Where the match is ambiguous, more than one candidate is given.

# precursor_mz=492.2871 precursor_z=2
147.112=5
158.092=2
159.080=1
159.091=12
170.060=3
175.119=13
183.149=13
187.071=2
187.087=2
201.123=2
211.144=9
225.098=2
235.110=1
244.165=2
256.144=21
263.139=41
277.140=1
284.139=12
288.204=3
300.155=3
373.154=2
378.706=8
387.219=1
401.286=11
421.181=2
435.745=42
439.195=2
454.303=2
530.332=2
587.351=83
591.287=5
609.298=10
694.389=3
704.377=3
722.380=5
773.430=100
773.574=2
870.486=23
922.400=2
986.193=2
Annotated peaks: y1-NH3 (158.092); immonium W (159.091); y1 (175.119); a2 (183.149); internal-GE (187.071); b2 (211.144); internal-PW-CO (256.144); internal-PW (284.139); y2 (288.204); internal-GEL (300.155); y6-NH3++ (378.706); y6++ (387.219); y3 (401.286); y7++ (435.745); y4 (530.332); y5 (587.351); y6 (773.430); y7 (870.486)
What it could be: {"LPWGELLR": "99%"}
Mods: none; Elemental formula: C47H74N12O11; Theoretical neutral mass: 982.5600 Da; Matched intensity: 79%; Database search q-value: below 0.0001; Protein match: DNA alkylation repair protein (B9G79_12110, A0A1Z3N9X6); Position in protein: 171-178; Measured neutral mass: 982.560 Da

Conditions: Experimental condition: organism: Bdellovibrio bacteriovorus; material: cells; extract: whole cell extract; method: Q Exactive, HCD, 120 min gradient. Digestion was done with trypsin. Precursors were fragmented using HCD.